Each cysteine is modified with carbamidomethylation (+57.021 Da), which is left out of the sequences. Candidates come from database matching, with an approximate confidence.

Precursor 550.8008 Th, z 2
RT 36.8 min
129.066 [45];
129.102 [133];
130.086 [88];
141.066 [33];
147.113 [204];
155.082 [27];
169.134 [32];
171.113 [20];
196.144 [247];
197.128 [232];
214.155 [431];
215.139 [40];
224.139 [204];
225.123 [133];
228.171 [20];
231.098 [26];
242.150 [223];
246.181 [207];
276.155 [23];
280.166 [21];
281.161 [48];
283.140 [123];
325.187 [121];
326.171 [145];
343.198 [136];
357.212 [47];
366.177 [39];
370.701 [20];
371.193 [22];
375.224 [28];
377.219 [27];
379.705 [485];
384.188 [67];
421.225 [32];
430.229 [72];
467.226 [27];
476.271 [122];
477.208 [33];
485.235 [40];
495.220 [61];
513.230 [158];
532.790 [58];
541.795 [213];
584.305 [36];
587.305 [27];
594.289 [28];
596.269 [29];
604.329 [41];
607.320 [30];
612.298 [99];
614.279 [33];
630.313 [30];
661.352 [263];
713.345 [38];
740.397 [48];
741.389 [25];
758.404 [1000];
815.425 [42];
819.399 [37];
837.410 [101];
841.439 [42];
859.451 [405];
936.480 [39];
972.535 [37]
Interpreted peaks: y1+ (147.11), y2+ (246.18), y3+ (375.22), y4+ (476.27), y5+ (604.33), y6+ (661.35), y7+ (758.40), y7++ (379.71), y8+ (859.45), y8++ (430.23), y9+ (972.54), b2+ (242.15), b3+ (343.20), y1-H2O+ (129.10), y1-NH3+ (130.09), y2-H2O+ (228.17), y3-H2O+ (357.21), y5-NH3+ (587.31), y7-H2O+ (740.40), y7-H2O++ (370.70), y7-NH3++ (371.19), y8-H2O+ (841.44), y8-H2O++ (421.23), b2-H2O+ (224.14), b2-NH3+ (225.12), b3-H2O+ (325.19), b3-NH3+ (326.17), b6-H2O+ (607.32), b8-H2O+ (837.41), b9-H2O+ (936.48), a2+ (214.16), p-H2O++ (541.80), internal PG (155.08), internal LT-H2O (197.13), internal LT (215.14), internal TE (231.10), internal PGQ (283.14), internal TPGQ (384.19), internal PGQTE (513.23), internal PGQTEV (612.30)
What it could be: {"QLTPGQTEVK": 0.99}
Precursor mass error: -0.3 ppm; Intensity explained: 85%; Precursor neutral mass: 1099.587 Da; Stretches of unproven order: none

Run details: Protein digestion was performed with trypsin. The fragmentation method was HCD, and the measurements were made on Orbitrap Exploris 480.